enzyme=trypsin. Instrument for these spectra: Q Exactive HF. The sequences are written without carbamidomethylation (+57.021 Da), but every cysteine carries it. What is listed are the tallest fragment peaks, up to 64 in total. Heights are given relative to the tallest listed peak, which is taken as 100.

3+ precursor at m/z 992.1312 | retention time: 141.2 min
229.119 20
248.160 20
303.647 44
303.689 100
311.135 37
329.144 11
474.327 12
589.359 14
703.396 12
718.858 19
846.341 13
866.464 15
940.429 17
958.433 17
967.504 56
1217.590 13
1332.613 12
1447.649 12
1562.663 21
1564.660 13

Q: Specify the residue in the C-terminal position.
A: Lysine, symbol K.

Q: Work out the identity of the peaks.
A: {"y2 +TK": 248.16, "y4 +LI": 474.33, "y5 +D": 589.36, "y6 +N": 703.40, "y7 +Y": 866.46, "y8 +T": 967.50, "y10 +SY": 1217.59, "y11 +D": 1332.61, "y12 +D": 1447.65, "y13 +D": 1562.66, "b3 +EQA": 329.14, "b8": 958.43, "b3-18": 311.14, "b8-18": 940.43, "int(LD)": 229.12}

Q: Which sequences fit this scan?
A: {"EQALECNILDILDDDSYTYNDLITK": "high, 99%"}

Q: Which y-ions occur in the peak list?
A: y2, y4, y5, y6, y7, y8, y10, y11, y12 and y13.

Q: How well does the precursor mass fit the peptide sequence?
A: m/z (calc) = 992.1340; error = -2.8 ppm.